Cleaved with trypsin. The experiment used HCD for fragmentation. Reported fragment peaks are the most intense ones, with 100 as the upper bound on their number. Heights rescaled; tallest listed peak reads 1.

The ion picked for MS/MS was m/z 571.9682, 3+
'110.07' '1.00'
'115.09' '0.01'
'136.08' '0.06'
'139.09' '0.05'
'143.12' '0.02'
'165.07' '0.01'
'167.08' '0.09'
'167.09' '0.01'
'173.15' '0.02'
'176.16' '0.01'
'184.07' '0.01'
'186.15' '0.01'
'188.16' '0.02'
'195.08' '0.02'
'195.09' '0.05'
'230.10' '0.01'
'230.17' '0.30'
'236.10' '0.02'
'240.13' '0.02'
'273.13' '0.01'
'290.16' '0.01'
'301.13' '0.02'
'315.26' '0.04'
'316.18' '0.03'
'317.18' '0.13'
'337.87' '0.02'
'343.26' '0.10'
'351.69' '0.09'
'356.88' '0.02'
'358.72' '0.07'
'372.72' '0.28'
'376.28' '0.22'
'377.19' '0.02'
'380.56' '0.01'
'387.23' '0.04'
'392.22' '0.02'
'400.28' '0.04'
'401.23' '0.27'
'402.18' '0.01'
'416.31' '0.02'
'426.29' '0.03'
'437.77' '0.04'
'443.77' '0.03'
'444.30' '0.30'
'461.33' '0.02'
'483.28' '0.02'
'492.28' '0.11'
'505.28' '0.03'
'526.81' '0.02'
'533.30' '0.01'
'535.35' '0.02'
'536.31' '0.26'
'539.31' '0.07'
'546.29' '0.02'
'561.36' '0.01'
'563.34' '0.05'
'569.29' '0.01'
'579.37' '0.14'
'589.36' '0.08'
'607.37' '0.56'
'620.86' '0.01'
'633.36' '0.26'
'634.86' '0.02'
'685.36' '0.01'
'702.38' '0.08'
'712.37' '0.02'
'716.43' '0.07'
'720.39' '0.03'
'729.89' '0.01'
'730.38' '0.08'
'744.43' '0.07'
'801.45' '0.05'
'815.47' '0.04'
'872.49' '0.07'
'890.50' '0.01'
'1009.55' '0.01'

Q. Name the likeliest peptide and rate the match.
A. (tmt)-LTYHGLS(ph)PC(cam)K(tmt)
Probability: 99%
Not ruled out: n/a

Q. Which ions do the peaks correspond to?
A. imm(H) (110.07), imm(Y) (136.08), int(HG-CO) (167.09), int(HG) (195.09), intact tag (230.17), int(YH-CO) (273.13), int(YH) (301.13), a1 (315.26), y3^2 (317.18), b1 (343.26), y4-H3PO4^2 (351.69), b4^2 (372.72), y1 (376.28), b5-H2O^2 (392.22), b5^2 (401.23), int(TYH) (402.18), a2 (416.31), b2-H2O (426.29), b2 (444.30), b7-H3PO4^2 (492.28), y7-H3PO4^2 (505.28), y2 (536.31), p-H3PO4^3 (539.31), a3 (579.37), b3-H2O (589.36), b3 (607.37), y3 (633.36), y4-H3PO4 (702.38), a4 (716.43), b4 (744.43), b5 (801.45), y5-H3PO4 (815.47), y6-H3PO4 (872.49), y7-H3PO4 (1009.55)